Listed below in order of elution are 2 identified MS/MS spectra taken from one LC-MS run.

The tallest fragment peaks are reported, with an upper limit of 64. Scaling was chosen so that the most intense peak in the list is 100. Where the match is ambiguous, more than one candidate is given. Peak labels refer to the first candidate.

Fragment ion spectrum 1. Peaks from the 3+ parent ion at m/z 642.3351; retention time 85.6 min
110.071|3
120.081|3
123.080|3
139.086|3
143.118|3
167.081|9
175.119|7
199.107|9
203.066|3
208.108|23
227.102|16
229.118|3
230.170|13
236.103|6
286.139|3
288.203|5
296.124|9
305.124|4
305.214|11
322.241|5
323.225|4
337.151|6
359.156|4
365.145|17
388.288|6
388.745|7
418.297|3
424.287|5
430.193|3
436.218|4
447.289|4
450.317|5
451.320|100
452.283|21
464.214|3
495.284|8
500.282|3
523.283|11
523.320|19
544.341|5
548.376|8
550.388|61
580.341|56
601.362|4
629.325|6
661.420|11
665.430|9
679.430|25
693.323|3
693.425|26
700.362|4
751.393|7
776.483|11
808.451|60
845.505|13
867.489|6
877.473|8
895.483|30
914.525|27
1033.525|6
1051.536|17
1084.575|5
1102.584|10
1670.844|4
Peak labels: 451.32 = y1, 550.39 = y2, 679.43 = y3, 776.48 = y4, 388.75 = y4++, 452.28 = b1, 523.32 = b2, 580.34 = b3, 693.43 = b4, 808.45 = b5, 895.48 = b6, 661.42 = y3-H2O, 845.51 = y5-H3PO4, 693.32 = y10-NH3++, 877.47 = b6-H2O, 1051.54 = b8-H3PO4, 424.29 = a1, 665.43 = a4, 867.49 = a6, 199.11 = internal-PE-CO, 203.07 = internal-DS, 227.10 = internal-PE, 229.12 = internal-ID, 286.14 = internal-GID, 120.08 = F immonium, 305.21 = intact tag
Top candidate: [+304.2071]-FAGIDSSS[+79.9663]PEVK[+304.2071] (good) or [+304.2071]-FAGIDSS[+79.9663]SPEVK[+304.2071] (speculative)
PTMs: a TMTpro tag on the N-terminus, phosphorylation on S8 and a TMTpro tag on K12
Formula: C70[13C]14H136N15[15N]4O29P
Explained intensity: 67%
Specificity: one end was not made by the enzyme

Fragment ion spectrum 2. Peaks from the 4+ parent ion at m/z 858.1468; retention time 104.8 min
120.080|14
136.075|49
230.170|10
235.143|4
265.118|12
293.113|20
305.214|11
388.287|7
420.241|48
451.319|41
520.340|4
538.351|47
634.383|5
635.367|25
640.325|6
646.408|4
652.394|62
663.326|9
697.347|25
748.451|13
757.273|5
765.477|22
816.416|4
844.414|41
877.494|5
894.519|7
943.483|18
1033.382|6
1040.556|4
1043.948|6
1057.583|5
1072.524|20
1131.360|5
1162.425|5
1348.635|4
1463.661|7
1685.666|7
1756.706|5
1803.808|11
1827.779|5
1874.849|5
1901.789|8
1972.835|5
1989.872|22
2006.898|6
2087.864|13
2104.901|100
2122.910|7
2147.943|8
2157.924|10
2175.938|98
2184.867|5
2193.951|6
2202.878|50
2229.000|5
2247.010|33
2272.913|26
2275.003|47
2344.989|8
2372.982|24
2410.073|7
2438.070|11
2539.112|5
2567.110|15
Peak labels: 451.32 = y1, 538.35 = y2, 652.39 = y3, 765.48 = y4, 894.52 = y5, 1057.58 = y6, 420.24 = b1, 1901.79 = b13, 1972.84 = b14, 2087.86 = b15, 2202.88 = b16, 2372.98 = b18, 520.34 = y2-H2O, 634.38 = y3-H2O, 635.37 = y3-NH3, 748.45 = y4-NH3, 877.49 = y5-NH3, 1040.56 = y6-NH3, 2184.87 = b16-H2O, 2344.99 = a18, 265.12 = internal-YE-CO, 293.11 = internal-YE, 120.08 = F immonium, 136.08 = Y immonium, 305.21 = intact tag
Top candidate: [+304.2071]-N[+0.9840]GY[+79.9663]GFVEFEDSRDADDAVYELNSK[+304.2071] (good)
PTMs: a TMTpro tag on the N-terminus, deamidation on N1, phosphorylation on Y3 and a TMTpro tag on K24
Formula: C135[13C]14H220N31[15N]4O55P
Explained intensity: 45%

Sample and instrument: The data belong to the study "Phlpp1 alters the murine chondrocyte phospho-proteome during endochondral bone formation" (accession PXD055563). The sample under study is from Mus musculus. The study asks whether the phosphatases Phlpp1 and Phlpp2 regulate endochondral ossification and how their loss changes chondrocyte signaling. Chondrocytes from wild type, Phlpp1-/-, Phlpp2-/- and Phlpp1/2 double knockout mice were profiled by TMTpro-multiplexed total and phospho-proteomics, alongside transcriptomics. Protease: trypsin. Spectra from Orbitrap Fusion Lumos.